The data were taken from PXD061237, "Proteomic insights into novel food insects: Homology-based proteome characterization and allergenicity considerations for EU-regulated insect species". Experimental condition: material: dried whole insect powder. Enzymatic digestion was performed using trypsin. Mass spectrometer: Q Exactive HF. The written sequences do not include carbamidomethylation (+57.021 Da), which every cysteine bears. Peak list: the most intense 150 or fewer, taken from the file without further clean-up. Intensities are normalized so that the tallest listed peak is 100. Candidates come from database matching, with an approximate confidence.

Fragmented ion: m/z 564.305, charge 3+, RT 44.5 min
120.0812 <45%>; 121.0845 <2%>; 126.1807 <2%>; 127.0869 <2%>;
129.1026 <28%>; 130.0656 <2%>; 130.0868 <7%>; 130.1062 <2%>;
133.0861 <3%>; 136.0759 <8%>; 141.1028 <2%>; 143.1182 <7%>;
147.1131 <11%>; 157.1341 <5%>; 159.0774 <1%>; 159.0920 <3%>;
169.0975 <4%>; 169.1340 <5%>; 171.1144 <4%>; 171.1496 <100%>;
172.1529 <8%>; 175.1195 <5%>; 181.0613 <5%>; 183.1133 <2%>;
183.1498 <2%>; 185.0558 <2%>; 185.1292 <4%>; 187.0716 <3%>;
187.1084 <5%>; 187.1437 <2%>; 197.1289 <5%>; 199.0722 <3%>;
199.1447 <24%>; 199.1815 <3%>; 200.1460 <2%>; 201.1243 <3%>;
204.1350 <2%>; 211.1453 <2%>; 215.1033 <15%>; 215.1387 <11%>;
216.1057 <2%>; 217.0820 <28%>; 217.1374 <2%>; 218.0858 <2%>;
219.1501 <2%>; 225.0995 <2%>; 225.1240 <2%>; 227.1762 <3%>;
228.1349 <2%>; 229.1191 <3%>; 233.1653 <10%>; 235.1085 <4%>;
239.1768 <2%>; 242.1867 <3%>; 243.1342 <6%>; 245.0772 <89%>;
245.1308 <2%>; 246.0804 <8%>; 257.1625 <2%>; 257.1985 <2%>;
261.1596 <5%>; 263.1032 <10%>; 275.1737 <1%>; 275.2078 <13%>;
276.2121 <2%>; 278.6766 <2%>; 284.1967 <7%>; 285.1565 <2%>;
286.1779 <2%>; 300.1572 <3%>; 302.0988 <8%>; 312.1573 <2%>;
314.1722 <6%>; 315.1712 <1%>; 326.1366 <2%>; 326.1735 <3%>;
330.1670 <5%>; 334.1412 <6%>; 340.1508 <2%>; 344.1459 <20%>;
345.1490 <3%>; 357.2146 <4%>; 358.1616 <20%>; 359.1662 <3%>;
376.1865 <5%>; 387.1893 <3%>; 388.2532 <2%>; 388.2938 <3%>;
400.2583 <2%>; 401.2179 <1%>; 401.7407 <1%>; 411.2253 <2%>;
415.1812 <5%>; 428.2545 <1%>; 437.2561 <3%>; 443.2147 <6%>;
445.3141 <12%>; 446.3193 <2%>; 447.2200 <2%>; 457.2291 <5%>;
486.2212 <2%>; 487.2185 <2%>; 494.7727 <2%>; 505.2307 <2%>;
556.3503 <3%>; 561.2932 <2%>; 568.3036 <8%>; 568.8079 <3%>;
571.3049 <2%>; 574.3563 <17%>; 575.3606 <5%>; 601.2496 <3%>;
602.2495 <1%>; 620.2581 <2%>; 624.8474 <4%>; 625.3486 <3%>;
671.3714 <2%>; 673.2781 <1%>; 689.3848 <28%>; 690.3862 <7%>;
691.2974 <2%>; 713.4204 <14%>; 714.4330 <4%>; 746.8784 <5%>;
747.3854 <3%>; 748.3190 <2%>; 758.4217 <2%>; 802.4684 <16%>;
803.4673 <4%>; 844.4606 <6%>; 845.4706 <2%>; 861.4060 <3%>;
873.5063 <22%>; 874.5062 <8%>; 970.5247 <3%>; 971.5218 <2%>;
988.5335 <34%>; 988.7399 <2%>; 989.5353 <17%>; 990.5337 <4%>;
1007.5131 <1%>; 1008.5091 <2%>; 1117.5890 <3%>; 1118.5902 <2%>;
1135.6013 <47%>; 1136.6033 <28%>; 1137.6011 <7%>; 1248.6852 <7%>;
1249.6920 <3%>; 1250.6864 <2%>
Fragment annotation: y1 (147.1131); y2 (275.2078); y3 (388.2938); y4 (445.3141); y5 (574.3563); y6 (689.3848); y7 (802.4684); y7^2+ (401.7407); y8 (873.5063); y8^2+ (437.2561); y9 (988.5335); y9^2+ (494.7727); y10 (1135.6013); y10^2+ (568.3036); y11 (1248.6852); y11^2+ (624.8474); y13^2+ (746.8784); b2 (199.1447); b3 (314.1722); b4 (443.2147); y1-18 (129.1026); y1-17 (130.0868); y2-18 (257.1985); y5-18 (556.3503); y5-18^2+ (278.6766); y6-18 (671.3714); y8-18^2+ (428.2545); y9-18 (970.5247); y10-18 (1117.5890); a2 (171.1496); a3 (286.1779); int. GL-28 (143.1182); int. AI-28 (157.1341); int. DA-28 (159.0774); int. GL (171.1144); int. AI (185.1292); int. DA (187.0716); int. VD-28 (187.1084); int. ID-28 (201.1243); int. VD (215.1033); int. EI-28 (215.1387); int. DE-28 (217.0820); int. EI-18 (225.1240); int. ID (229.1191); int. IF-28 (233.1653); int. FD-28 (235.1085); int. LK (242.1867); int. EI (243.1342); int. DE (245.0772); int. IF (261.1596); int. FD (263.1032); int. DAI (300.1572); int. DEG (302.0988); int. VDE-18 (326.1366); int. FDA (334.1412); int. DEI-18 (340.1508); int. VDE (344.1459); int. DEI (358.1616); int. IFD (376.1865); int. DAID (415.1812); int. VDEI (457.2291); int. DEIF (505.2307); Imm-F (120.0812); Imm-F 13C (121.0845); y1-18 13C (130.1062); a2 13C (172.1529); b2 13C (200.1460); int. VD 13C (216.1057); int. DE-28 13C (218.0858); int. DE 13C (246.0804); y2 13C (276.2121); int. VDE 13C (345.1490); int. DEI 13C (359.1662); y4 13C (446.3193); y10^2+ 13C (568.8079); y5 13C (575.3606); y11^2+ 13C (625.3486); y6 13C (690.3862); y13^2+ 13C (747.3854); y7 13C (803.4673); y8 13C (874.5062); y9-18 13C (971.5218); y9 13C (989.5353); y9 13C2 (990.5337); y10-18 13C (1118.5902); y10 13C (1136.6033); y10 13C2 (1137.6011); y11 13C (1249.6920); y11 13C2 (1250.6864)
Candidate sequences:
#1 VVDEIFDAIDEGLKK	0.99
Formula: C76H123N17O26
Bonds covered: 13 of 14
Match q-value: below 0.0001
Residues the ladder does not order: none